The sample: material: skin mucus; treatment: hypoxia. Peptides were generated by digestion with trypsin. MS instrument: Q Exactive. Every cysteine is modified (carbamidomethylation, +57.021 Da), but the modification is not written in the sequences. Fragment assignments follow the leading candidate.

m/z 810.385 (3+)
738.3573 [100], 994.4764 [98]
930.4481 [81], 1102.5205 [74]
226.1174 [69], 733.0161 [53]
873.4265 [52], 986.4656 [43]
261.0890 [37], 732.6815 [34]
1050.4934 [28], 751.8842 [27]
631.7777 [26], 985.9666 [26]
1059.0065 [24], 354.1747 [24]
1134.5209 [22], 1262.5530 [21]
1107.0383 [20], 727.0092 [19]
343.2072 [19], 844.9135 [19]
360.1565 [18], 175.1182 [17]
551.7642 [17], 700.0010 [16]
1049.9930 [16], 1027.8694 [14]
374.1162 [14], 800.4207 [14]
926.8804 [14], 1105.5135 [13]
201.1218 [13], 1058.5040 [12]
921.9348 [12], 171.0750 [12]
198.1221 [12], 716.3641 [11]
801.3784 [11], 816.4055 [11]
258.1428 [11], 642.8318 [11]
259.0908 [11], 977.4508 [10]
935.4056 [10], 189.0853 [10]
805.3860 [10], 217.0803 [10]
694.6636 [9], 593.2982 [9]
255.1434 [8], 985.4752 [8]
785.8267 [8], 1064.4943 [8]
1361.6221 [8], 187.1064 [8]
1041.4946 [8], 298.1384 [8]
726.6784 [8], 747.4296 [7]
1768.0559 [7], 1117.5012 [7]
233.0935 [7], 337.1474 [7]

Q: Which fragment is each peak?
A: y1 = 175.1182 | y3 = 343.2072 | y8 = 800.4207 | y11²⁺ = 593.2982 | y12²⁺ = 642.8318 | y13²⁺ = 716.3641 | y14²⁺ = 751.8842 | y15²⁺ = 816.4055 | y16²⁺ = 844.9135 | y17²⁺ = 873.4265 | y18²⁺ = 930.4481 | y19²⁺ = 994.4764 | y20²⁺ = 1058.5040 | y21²⁺ = 1107.0383 | y21³⁺ = 738.3573 | b2 = 217.0803 | y2-NH3 = 255.1434 | y18-NH3²⁺ = 921.9348 | y19-H2O²⁺ = 985.4752 | y19-NH3²⁺ = 985.9666 | y20-NH3²⁺ = 1049.9930 | a2 = 189.0853 | internal-GTV = 258.1428 | internal-EAP = 298.1384 | internal-PQQ = 354.1747 | y19-NH3²⁺ 13C = 986.4656 | y20-NH3²⁺ 13C = 1050.4934 | y20²⁺ 13C = 1059.0065

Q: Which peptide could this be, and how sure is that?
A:
1) TDPQQNGGEAFVNRDGTVAEAPR: almost certain